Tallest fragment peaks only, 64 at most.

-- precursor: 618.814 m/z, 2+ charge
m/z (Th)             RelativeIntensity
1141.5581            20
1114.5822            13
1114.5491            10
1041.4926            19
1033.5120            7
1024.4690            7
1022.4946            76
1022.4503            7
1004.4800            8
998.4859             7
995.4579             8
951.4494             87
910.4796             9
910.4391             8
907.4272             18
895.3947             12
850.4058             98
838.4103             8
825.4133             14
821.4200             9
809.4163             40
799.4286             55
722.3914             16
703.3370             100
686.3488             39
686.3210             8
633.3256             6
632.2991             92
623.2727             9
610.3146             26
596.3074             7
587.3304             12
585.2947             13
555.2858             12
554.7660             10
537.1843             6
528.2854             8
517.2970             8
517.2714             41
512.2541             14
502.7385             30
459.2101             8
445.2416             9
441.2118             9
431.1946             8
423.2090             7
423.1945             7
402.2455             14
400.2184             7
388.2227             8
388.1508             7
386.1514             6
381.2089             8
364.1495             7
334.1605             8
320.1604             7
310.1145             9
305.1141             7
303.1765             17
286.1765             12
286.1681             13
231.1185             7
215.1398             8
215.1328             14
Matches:
#1 TLATFADDVAGR [very high, 99%]
Mods: none
Chemical formula: C53H85N15O19
Theoretical neutral mass: 1235.6146 Da
Matched intensity: 49%
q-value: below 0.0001
Organism: Caulobacter vibrioides
Neutral mass: 1235.613 Da
Residues whose order the peaks leave open: T1-L2, A10-R12
Fragment annotation: y3+ = 303.1765, y4+ = 402.2455, y5+ = 517.2714, y6+ = 632.2991, y7+ = 703.3370, y8+ = 850.4058, y9+ = 951.4494, y10+ = 1022.4946, b2+ = 215.1398, b3+ = 286.1765, y10-H2O+ = 1004.4800, y10-H2O++ = 502.7385, ATF internal = 320.1604

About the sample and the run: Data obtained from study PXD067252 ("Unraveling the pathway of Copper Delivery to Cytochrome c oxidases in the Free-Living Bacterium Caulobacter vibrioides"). Species sampled: Caulobacter vibrioides NA1000. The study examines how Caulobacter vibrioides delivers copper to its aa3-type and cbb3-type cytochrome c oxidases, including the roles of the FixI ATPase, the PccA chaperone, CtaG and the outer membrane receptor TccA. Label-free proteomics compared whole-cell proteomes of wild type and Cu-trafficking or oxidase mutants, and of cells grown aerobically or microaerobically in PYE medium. Experimental condition: strain: NA1000; material: whole cells. The sample was digested using trypsin. MS/MS acquired on timsTOF Pro.